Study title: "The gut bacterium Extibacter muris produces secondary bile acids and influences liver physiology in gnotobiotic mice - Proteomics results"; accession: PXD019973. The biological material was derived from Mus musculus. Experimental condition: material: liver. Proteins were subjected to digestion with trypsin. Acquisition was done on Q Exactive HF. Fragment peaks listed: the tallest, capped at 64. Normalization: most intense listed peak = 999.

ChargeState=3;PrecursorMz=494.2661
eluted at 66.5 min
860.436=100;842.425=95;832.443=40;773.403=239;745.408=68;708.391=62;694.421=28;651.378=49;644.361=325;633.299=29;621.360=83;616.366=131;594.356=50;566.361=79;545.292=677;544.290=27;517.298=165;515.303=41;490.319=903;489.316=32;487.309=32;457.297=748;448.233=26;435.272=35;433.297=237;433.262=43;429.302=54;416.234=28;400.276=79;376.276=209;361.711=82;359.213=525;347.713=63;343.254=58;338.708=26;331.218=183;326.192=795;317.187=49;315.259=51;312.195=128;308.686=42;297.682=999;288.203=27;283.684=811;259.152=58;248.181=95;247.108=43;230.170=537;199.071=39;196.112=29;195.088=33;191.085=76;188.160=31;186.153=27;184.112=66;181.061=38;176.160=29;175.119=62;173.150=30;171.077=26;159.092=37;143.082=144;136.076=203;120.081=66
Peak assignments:
* 490.319 = y3
* 545.292 = b2
* 230.170 = tag ion
* 359.213 = b1
* 644.361 = b3
* 773.403 = b4
* 433.297 = y2
* 376.276 = y1
* 331.218 = a1
* 517.298 = a2
* 616.366 = a3
* 860.436 = b5
* 842.425 = b5-H2O
* 621.360 = y4
* 745.408 = a4
* 708.391 = y5
* 832.443 = a5
* 159.092 = imm(W)
Rank 1: (+229.16)-EWVESMGGK(+229.16) (99%)
Chemical formula: C60[13C]8H107N13[15N]2O19S; Precursor mass error: -2.2 ppm; Backbone bonds with an ion: 8 of 8; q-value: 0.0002; Species: Mus musculus; Measured neutral mass: 1479.776 Da; Residues whose order the peaks leave open: none